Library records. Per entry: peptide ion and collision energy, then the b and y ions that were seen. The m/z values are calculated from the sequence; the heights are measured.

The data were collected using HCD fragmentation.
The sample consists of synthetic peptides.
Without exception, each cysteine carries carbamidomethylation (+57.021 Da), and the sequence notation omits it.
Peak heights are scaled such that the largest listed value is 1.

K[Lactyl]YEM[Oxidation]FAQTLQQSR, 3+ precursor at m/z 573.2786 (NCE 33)
- 175.119;0.40 y1
- 262.151;0.13 y2
- 320.636;0.10 b4^2
- 364.187;0.16 b2
- 390.210;0.31 y3
- 394.170;0.04 b5^2
- 429.689;0.07 b6^2
- 493.229;0.32 b3
- 518.268;1.00 y4
- 544.242;0.06 b8^2
- 631.352;0.50 y5
- 640.265;0.63 b4
- 732.400;0.85 y6
- 787.333;0.43 b5
- 858.370;0.10 b6
- 860.458;0.62 y7
- 931.496;0.05 y8
- 986.429;0.06 b7

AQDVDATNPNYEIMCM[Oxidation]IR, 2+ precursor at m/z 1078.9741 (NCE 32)
- 175.119;0.26 y1
- 200.103;0.36 b2
- 288.203;0.10 y2
- 315.130;1.00 b3
- 414.198;0.18 b4
- 435.238;0.10 y3
- 529.225;0.29 b5
- 600.262;0.13 b6
- 671.801;0.03 y10^2
- 701.310;0.18 b7
- 728.823;0.03 y11^2
- 814.865;0.01 y13^2
- 815.353;0.13 b8
- 921.913;0.01 y15^2
- 1026.449;0.08 b10
- 1189.512;0.03 b11

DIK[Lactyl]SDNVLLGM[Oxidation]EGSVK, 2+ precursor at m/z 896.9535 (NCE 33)
- 147.113;0.22 y1
- 229.118;0.25 b2
- 246.181;0.12 y2
- 333.213;0.12 y3
- 390.235;0.39 y4
- 429.234;0.67 b3
- 516.266;0.10 b4
- 519.277;0.31 y5
- 631.293;0.07 b5
- 666.313;0.12 y6
- 723.334;1.00 y7
- 745.336;0.04 b6
- 836.418;0.60 y8
- 844.405;0.17 b7
- 949.502;0.69 y9
- 957.489;0.06 b8
- 1048.571;0.16 y10
- 1162.614;0.13 y11
- 1277.641;0.14 y12
- 1364.673;0.34 y13

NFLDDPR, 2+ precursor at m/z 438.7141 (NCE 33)
- 175.119;0.14 y1
- 262.119;0.05 b2
- 272.172;1.00 y2
- 308.158;0.01 y5^2
- 375.203;0.02 b3
- 387.199;0.01 y3
- 502.226;0.04 y4
- 615.310;0.08 y5
- 762.378;0.01 y6

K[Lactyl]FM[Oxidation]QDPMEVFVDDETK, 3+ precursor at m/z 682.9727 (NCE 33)
- 147.113;0.17 y1
- 248.160;0.29 y2
- 348.192;0.12 b2
- 369.660;0.21 b5^2
- 377.203;0.13 y3
- 418.186;0.45 b6^2
- 492.230;0.25 y4
- 495.227;0.19 b3
- 607.257;0.57 y5
- 623.286;0.09 b4
- 706.325;0.70 y6
- 738.313;1.00 b5
- 835.365;0.16 b6
- 853.394;0.92 y7
- 952.462;0.36 y8
- 966.406;0.21 b7
- 1081.505;0.20 y9
- 1095.448;0.24 b8
- 1194.517;0.04 b9
- 1212.545;0.05 y10

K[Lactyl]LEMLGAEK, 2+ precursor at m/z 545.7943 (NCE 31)
- 147.113;0.44 y1
- 276.155;0.17 y2
- 314.207;0.39 b2
- 347.193;0.05 y3
- 389.194;0.03 y7^2
- 404.214;0.42 y4
- 408.220;0.15 b7^2
- 443.250;0.32 b3
- 517.298;0.25 y5
- 574.291;0.15 b4
- 648.339;0.27 y6
- 687.375;0.01 b5
- 744.396;0.02 b6
- 777.381;1.00 y7
- 890.465;0.42 y8

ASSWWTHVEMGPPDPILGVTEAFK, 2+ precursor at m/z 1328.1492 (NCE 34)
- 147.113;0.36 y1
- 159.076;0.03 b2
- 294.181;0.52 y2
- 365.218;0.40 y3
- 494.261;0.25 y4
- 595.309;0.59 y5
- 694.377;0.14 y6
- 751.398;0.57 y7
- 864.483;0.44 y8
- 1019.519;0.05 y19^2
- 1074.619;1.00 y10
- 1189.646;0.05 y11
- 1286.699;0.09 y12
- 1383.752;0.35 y13
- 1440.773;0.25 y14
- 1571.814;0.06 y15
- 1700.856;0.06 y16
- 1799.925;0.03 y17

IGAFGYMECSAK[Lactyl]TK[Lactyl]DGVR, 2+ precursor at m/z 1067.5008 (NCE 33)
- 171.113;0.30 b2
- 175.119;0.28 y1
- 242.150;0.41 b3
- 331.209;1.00 y3
- 389.218;0.03 b4
- 446.236;0.16 y4
- 446.240;0.16 b5
- 609.303;0.04 b6
- 646.352;0.22 y5
- 747.400;0.42 y6
- 947.516;0.32 y7
- 1018.553;0.27 y8
- 1105.585;0.50 y9
- 1745.783;0.17 y14
- 1803.793;0.28 b15

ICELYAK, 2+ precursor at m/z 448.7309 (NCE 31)
- 147.113;0.25 y1
- 218.150;0.24 y2
- 247.652;0.01 y4^2
- 274.122;0.18 b2
- 381.213;0.23 y3
- 392.189;0.06 y6^2
- 403.165;0.27 b3
- 494.297;0.15 y4
- 516.249;0.02 b4
- 623.340;0.47 y5
- 679.312;0.01 b5
- 750.349;0.01 b6
- 783.371;1.00 y6

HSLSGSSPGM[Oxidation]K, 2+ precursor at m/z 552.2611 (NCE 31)
- 147.113;0.12 y1
- 225.098;1.00 b2
- 294.148;0.06 y2
- 338.182;0.14 b3
- 351.170;0.06 y3
- 377.180;0.03 b8^2
- 405.691;0.02 b9^2
- 425.214;0.04 b4
- 448.222;0.35 y4
- 482.236;0.01 b5
- 535.254;0.08 y5
- 569.268;0.03 b6
- 622.286;0.04 y6
- 656.300;0.14 b7
- 679.308;0.12 y7
- 753.353;0.01 b8
- 766.340;0.28 y8
- 810.374;0.08 b9
- 879.424;0.22 y9
- 957.409;0.02 b10
- 966.456;0.28 y10

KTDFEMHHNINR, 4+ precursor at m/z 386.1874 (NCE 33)
- 175.119;0.31 y1
- 201.627;0.01 y3^2
- 230.150;0.04 b2
- 289.162;0.49 y2
- 327.178;0.39 y5^2
- 345.177;0.17 b3
- 395.707;0.41 y6^2
- 402.246;0.24 y3
- 461.227;0.10 y7^2
- 492.245;0.06 b4
- 516.289;0.70 y4
- 525.749;0.05 y8^2
- 599.283;0.05 y9^2
- 621.288;0.03 b5
- 653.348;1.00 y5
- 656.796;0.05 y10^2
- 752.328;0.01 b6
- 790.407;0.18 y6
- 889.387;0.06 b7
- 921.447;0.05 y7
- 1050.490;0.02 y8